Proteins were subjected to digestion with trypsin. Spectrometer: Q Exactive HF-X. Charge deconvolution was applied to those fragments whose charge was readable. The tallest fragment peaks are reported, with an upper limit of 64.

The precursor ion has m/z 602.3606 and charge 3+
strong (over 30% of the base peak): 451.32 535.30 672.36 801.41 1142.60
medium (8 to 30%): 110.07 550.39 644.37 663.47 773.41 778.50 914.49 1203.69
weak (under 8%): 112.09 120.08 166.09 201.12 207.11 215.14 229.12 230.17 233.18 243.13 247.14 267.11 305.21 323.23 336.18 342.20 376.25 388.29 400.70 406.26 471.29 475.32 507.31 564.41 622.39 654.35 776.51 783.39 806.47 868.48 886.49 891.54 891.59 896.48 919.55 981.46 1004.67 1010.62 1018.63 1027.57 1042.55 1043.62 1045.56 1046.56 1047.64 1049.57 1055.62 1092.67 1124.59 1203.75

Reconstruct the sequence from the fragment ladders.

With a charge of 3+, the precursor at m/z 602.3606 amounts to 1804.060 Da as a neutral molecule.

The y series goes from the C-terminus, and its starting value is water plus a proton (19.018):
y1 451.32: +432.30 = K(+304.21)
y2 550.39: +99.07 = V
y3 663.47: +113.08 = L/I
y4 778.50: +115.03 = D
y5 891.59: +113.09 = L/I
y6 1004.67: +113.08 = L/I
Between the last y ion and the whole peptide (MH+): 800.40 = a gap, not read here

Reading from the N-terminal end, the b series starts at a proton (1.007):
b1 406.26: +405.25 = T with the terminal +304.21
b2 535.30: +129.04 = E
b3 672.36: +137.06 = H
b4 801.41: +129.05 = E
b5 914.49: +113.08 = L/I
b6 1027.57: +113.08 = L/I
b7 1142.60: +115.03 = D
Going from the last b ion to the whole peptide (MH+ minus water): 644.46 = a gap, not read here

Peptide match [+304.2071]-TEHELLDIVK[+304.2071]; calc. mass 1804.059 Da. Telling L from I takes more than these masses.

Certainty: 99%
Marked peaks: 110.07 (immonium H), 201.12 (LD-CO internal), 215.14 (EL-CO internal), 229.12 (LD internal), 243.13 (EL internal), 267.11 (EH internal), 305.21 (cleaved tag), 342.20 (LLD internal), 406.26 (b1), 451.32 (y1), 507.31 (a2), 535.30 (b2), 550.39 (y2), 644.37 (a3), 654.35 (b3-H2O), 663.47 (y3), 672.36 (b3), 773.41 (a4), 778.50 (y4), 783.39 (b4-H2O), 801.41 (b4), 886.49 (a5), 891.59 (y5), 896.48 (b5-H2O), 914.49 (b5), 1004.67 (y6), 1027.57 (b6), 1124.59 (b7-H2O), 1142.60 (b7)